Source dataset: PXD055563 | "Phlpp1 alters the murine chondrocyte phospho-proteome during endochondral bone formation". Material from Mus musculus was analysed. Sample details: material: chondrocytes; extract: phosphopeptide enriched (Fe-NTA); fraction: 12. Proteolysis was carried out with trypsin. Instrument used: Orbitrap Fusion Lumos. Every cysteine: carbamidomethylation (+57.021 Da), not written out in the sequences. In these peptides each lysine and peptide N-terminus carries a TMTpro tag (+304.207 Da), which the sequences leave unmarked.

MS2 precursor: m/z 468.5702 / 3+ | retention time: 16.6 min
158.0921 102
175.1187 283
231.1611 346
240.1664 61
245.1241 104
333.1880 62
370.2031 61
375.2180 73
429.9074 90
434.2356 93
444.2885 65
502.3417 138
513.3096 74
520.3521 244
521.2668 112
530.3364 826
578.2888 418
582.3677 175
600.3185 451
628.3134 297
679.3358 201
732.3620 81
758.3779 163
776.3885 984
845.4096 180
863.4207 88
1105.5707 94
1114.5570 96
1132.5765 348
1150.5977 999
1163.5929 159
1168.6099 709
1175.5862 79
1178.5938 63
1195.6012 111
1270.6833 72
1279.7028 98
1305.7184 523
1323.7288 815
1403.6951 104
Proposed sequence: RS[Phospho]PTGSTASR 99%
Modified residues: phosphorylation on S2; Molecular formula: C47[13C]7H96N17[15N]2O22P; Calculated monoisotopic mass: 1402.6890 Da; Error: -0.2 ppm; Share of listed intensity explained: 47%; From protein: CLIP-associating protein 1 (Clasp1, Q80TV8); Organism: Mus musculus; Neutral mass: 1402.689 Da
Peak assignments:
y8 776.3885
b2-H3PO4 530.3364
a2 600.3185
y6 578.2888
b1++ 231.1611
b2 628.3134
y1 175.1187
y7 679.3358
y9-H3PO4 845.4096
y8-H2O 758.3779
y5 521.2668
parent 1403.6951
y2-NH3 245.1241
y1-NH3 158.0921
y4 434.2356
y3 333.1880